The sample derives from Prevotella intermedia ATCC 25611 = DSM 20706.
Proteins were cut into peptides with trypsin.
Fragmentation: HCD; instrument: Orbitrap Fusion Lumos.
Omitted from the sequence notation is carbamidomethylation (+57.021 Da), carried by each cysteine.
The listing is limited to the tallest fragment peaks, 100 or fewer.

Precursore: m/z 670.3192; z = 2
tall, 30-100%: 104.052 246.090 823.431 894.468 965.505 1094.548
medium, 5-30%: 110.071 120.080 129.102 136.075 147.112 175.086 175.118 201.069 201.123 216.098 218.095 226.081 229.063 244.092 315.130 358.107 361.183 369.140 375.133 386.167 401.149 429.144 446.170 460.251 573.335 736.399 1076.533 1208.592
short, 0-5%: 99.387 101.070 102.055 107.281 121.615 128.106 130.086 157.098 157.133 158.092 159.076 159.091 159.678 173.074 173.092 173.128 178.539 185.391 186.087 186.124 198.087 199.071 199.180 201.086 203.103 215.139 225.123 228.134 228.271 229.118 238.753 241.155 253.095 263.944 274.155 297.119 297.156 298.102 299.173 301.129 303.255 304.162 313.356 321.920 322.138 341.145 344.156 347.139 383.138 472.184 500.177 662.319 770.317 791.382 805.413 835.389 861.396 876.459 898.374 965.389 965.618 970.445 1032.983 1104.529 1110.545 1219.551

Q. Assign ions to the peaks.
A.
175.12 → y(1)
304.16 → y(2)
361.18 → y(3)
460.25 → y(4)
573.34 → y(5)
736.40 → y(6)
823.43 → y(7)
894.47 → y(8)
965.51 → y(9)
1094.55 → y(10)
1208.59 → y(11)
246.09 → b(2)
375.13 → b(3)
446.17 → b(4)
158.09 → y(1)-NH3
344.16 → y(3)-NH3
805.41 → y(7)-H2O
876.46 → y(8)-H2O
1076.53 → y(10)-H2O
229.06 → b(2)-NH3
358.11 → b(3)-NH3
429.14 → b(4)-NH3
500.18 → b(5)-NH3
218.10 → a(2)
347.14 → a(3)
129.10 → VG-CO internal
157.10 → VG internal
159.08 → AS internal
173.09 → EA-CO internal
201.09 → EA internal
216.10 → NE-CO internal
226.08 → NE-H2O internal
244.09 → NE internal
297.12 → NEA-H2O internal
315.13 → NEA internal
322.14 → ASY internal
386.17 → NEAA internal
102.06 → immonium E
104.05 → immonium M
136.08 → immonium Y

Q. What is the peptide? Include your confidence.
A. MNEAASYLVGER [confident, 99%]

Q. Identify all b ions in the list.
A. b2, b3 and b4.